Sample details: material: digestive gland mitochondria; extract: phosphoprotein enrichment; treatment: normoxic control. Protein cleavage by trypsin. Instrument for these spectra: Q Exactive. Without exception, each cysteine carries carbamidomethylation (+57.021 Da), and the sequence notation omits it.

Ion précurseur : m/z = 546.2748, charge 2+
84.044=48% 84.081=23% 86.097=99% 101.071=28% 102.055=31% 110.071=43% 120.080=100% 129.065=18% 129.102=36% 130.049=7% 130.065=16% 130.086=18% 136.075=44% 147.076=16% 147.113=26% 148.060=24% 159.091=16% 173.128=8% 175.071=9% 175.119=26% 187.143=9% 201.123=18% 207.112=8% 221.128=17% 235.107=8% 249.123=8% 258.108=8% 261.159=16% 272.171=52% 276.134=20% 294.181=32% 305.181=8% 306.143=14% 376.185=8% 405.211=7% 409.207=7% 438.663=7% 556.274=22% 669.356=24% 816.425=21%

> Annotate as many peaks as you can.
147.113,y1
294.181,y2
409.207,y3
556.274,y4
669.356,y5
816.425,y6
175.071,b2
129.102,y1-H2O
130.086,y1-NH3
258.108,b3-H2O
147.076,a2
221.128,internal TF-CO
249.123,internal TF
261.159,internal FL
376.185,internal LFD
84.081,Imm-K-NH3
86.097,Imm-L/I
120.080,Imm-F

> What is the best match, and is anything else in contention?
SSTFLFDFK
Posterior probability: 0.99

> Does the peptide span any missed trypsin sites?
No missed sites.